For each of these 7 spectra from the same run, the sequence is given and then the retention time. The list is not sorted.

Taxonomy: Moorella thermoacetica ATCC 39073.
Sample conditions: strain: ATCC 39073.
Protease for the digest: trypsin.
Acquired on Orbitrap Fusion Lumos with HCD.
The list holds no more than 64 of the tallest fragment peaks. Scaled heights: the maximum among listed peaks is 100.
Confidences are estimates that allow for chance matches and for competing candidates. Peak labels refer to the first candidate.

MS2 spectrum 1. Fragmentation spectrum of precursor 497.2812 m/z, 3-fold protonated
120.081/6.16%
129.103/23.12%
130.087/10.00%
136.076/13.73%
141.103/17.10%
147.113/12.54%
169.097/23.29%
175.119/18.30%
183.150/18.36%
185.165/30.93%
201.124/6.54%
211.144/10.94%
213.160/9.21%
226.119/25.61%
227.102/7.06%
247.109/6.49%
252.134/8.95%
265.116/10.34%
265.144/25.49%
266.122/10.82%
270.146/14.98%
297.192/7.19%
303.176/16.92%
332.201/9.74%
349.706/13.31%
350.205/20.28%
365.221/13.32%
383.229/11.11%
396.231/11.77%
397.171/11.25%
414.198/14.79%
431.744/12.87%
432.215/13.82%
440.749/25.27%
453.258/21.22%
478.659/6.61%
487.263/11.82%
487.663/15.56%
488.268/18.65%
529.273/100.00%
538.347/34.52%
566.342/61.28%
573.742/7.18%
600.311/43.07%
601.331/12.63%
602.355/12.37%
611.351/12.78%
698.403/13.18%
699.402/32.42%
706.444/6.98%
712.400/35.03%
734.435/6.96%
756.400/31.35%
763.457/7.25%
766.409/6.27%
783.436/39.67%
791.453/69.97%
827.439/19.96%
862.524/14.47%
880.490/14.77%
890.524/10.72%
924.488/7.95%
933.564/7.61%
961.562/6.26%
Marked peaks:
175.12 → y1
303.18 → y3
529.27 → y5
265.14 → y5++
600.31 → y6
756.40 → y8
827.44 → y9
924.49 → y10
453.26 → b5
566.34 → b6
332.20 → b7++
734.44 → b8
791.45 → b9
396.23 → b9++
890.52 → b10
961.56 → b11
538.35 → a6
763.46 → a9
862.52 → a10
933.56 → a11
141.10 → internal-PA-CO
169.10 → internal-PA
226.12 → internal-PGA
227.10 → internal-PE
Candidates, best first: {"ARPGAIPAGVAPEAGR": 0.99}
Likely interfering peptide: IPATIPPER, charge 2, m/z 497.29; its peaks: b2 211.14, b4 383.23, y5 611.35, y6 712.40, y7 783.44, y8 880.49
RT: 27.9 min

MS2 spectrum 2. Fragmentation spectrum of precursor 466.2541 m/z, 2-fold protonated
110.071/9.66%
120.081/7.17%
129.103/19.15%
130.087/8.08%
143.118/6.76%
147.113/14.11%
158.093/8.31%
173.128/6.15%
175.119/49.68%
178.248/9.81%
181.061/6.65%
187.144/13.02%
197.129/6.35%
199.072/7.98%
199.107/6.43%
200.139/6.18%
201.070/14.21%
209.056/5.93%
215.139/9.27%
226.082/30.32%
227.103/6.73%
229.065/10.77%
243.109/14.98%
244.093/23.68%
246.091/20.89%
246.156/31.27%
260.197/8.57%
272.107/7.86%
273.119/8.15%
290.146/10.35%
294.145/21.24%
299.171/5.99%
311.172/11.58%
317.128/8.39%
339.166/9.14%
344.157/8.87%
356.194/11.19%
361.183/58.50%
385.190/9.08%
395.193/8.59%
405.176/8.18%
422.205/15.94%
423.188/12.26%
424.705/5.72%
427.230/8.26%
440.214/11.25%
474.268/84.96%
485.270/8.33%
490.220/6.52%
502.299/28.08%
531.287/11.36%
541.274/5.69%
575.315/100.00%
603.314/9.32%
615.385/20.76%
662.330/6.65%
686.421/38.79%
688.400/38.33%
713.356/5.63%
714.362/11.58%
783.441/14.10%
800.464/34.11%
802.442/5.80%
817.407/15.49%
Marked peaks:
147.11 → y1
260.20 → y2
502.30 → y4
615.39 → y5
686.42 → y6
800.46 → y7
246.09 → b2
317.13 → b3
129.10 → y1-H2O
130.09 → y1-NH3
485.27 → y4-NH3
783.44 → y7-NH3
229.07 → b2-NH3
299.17 → internal-NAL
356.19 → internal-LNQ
427.23 → internal-ALNQ
Candidates, best first: {"MNALNQIK": 0.99}
Likely interfering peptide: ENLTLADR, charge 2, m/z 466.25; its peaks: y1 175.12, b2 244.09, y2 290.15, y3 361.18, y4 474.27, y5 575.32, y6 688.40, y7 802.44
RT: 28.5 min

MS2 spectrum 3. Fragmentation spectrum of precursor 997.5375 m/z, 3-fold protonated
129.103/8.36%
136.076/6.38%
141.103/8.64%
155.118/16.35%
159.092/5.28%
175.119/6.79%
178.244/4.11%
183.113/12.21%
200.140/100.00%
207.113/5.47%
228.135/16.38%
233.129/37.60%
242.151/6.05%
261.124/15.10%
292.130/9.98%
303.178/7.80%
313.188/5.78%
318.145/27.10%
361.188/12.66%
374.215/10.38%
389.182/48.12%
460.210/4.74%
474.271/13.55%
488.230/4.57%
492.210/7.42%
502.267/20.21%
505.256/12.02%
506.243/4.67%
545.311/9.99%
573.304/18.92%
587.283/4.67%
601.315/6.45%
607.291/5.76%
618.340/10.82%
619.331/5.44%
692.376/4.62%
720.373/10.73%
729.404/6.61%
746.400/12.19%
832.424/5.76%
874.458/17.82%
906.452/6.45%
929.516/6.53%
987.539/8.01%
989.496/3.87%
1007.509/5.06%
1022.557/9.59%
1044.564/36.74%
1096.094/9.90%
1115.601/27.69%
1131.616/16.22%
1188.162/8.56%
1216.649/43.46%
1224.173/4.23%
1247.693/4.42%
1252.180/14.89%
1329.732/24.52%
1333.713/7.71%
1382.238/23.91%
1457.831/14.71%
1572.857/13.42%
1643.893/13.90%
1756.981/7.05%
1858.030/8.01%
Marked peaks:
175.12 → y1
303.18 → y3
374.22 → y4
505.26 → y5
618.34 → y6
746.40 → y7
874.46 → y8
987.54 → y9
1044.56 → y10
1115.60 → y11
1216.65 → y12
1329.73 → y13
1457.83 → y14
1572.86 → y15
1643.89 → y16
1756.98 → y17
1858.03 → y18
929.52 → y18++
1022.56 → y19++
1096.09 → y20++
1131.62 → y21++
1188.16 → y22++
1252.18 → y24++
1333.71 → y25++
1382.24 → y26++
228.14 → b2
488.23 → y5-NH3
601.32 → y6-NH3
200.14 → a2
233.13 → internal-PY-CO
242.15 → internal-LQ
261.12 → internal-PY
292.13 → internal-YGA
313.19 → internal-GAIA
318.15 → internal-PYG
389.18 → internal-PYGA
502.27 → internal-PYGAI
506.24 → internal-AFWT
573.30 → internal-PYGAIA
136.08 → imm(Y)
159.09 → imm(W)
Candidates, best first: {"NIPYGAIAFWTLADKLTAGLQQLMAGAR": 0.99}
RT: 108.2 min

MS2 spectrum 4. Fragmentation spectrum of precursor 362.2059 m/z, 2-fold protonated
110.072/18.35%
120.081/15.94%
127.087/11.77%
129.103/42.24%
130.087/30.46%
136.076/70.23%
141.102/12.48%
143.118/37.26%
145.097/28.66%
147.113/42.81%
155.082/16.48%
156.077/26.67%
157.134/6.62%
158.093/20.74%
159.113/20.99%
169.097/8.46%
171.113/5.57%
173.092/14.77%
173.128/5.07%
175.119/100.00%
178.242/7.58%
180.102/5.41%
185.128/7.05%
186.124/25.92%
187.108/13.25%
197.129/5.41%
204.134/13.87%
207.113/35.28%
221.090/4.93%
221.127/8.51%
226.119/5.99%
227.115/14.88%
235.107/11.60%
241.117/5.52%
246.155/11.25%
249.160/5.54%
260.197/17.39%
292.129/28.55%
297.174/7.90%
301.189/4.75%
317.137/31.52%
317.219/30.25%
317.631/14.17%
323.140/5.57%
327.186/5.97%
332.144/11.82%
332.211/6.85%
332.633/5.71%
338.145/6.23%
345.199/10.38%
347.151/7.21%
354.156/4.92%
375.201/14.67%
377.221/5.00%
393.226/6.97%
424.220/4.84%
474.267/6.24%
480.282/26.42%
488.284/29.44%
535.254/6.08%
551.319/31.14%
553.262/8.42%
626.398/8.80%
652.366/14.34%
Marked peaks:
147.11 → y1
260.20 → y2
317.22 → y3
480.28 → y4
551.32 → y5
652.37 → y6
173.09 → b2
129.10 → y1-H2O
130.09 → y1-NH3
155.08 → b2-H2O
226.12 → b3-H2O
145.10 → a2
292.13 → internal-AYG
136.08 → imm(Y)
Candidates, best first: {"ATAYGLK": 0.99}
RT: 17.8 min

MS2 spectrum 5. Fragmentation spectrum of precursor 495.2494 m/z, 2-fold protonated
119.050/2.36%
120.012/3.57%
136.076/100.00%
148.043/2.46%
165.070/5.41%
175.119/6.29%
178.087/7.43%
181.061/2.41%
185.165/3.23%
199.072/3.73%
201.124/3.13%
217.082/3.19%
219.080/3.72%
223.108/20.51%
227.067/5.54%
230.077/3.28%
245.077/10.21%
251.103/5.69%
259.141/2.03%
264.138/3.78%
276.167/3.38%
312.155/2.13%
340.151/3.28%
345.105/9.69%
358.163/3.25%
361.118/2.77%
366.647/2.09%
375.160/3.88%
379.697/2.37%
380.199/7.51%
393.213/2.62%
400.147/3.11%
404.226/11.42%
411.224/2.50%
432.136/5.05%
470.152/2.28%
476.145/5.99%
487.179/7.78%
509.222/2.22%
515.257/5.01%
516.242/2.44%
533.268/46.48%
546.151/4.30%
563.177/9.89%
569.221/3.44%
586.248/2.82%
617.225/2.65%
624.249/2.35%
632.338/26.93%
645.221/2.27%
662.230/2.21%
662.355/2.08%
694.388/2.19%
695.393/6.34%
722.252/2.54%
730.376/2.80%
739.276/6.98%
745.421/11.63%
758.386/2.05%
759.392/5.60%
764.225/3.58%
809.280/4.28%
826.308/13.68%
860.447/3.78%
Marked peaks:
175.12 → y1
276.17 → y2
404.23 → y3
533.27 → y4
632.34 → y5
745.42 → y6
860.45 → y7
245.08 → b2
358.16 → b3
259.14 → y2-NH3
515.26 → y4-H2O
516.24 → y4-NH3
227.07 → b2-H2O
340.15 → b3-H2O
217.08 → a2
Candidates, best first: {"EDLVEQTR": 0.99}
RT: 21.4 min

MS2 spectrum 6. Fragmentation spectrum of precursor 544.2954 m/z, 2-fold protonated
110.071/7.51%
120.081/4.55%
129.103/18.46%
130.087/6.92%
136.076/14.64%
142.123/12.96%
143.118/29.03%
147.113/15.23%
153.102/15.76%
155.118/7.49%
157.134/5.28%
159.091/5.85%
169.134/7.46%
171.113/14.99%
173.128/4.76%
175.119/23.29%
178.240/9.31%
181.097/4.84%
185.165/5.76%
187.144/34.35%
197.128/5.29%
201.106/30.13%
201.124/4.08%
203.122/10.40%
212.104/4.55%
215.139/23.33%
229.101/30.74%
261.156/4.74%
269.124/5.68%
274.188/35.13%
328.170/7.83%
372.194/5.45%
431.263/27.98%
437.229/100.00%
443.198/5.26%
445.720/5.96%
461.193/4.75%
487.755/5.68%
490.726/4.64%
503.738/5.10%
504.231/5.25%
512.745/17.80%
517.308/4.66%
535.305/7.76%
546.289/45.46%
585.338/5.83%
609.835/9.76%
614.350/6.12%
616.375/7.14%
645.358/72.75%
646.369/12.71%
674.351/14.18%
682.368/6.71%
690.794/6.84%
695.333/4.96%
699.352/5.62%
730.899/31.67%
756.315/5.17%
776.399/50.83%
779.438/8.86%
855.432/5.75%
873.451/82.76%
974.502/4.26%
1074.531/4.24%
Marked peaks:
147.11 → y1
431.26 → y5
546.29 → y6
645.36 → y7
776.40 → y8
873.45 → y9
437.23 → y9++
974.50 → y10
487.76 → y10++
215.14 → b2
129.10 → y1-H2O
130.09 → y1-NH3
197.13 → b2-H2O
187.14 → a2
143.12 → internal-GL-CO
171.11 → internal-GL
201.11 → internal-PM-CO
229.10 → internal-PM
328.17 → internal-PMV
443.20 → internal-PMVD
Candidates, best first: {"ITPMVDGGGLK": 0.99}
RT: 39.6 min

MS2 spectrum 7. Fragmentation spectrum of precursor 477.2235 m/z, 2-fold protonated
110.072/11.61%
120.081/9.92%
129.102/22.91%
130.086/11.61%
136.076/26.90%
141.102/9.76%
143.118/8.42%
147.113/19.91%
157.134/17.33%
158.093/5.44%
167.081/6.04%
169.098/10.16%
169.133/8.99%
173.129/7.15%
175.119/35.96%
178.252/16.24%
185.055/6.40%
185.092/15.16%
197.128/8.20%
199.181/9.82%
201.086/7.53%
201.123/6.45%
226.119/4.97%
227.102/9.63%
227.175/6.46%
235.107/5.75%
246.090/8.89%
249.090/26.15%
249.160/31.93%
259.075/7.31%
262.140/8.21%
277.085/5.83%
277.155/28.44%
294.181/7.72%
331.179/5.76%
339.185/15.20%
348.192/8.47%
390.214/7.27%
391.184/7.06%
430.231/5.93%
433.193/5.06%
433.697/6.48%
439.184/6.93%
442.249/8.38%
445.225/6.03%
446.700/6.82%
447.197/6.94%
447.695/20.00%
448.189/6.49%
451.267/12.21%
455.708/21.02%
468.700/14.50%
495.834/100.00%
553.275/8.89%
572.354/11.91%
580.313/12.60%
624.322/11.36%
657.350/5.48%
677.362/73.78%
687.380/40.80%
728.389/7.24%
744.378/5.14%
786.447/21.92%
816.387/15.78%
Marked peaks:
175.12 → y1
451.27 → y3
580.31 → y4
677.36 → y5
339.19 → y5++
277.09 → b2
158.09 → y1-NH3
259.08 → b2-H2O
439.18 → b4-CH4SO
249.09 → a2
445.23 → parent-CH4SO++
136.08 → imm(Y)
Candidates, best first: {"M[Oxidation]EPEIYR": 0.99}
RT: 23.7 min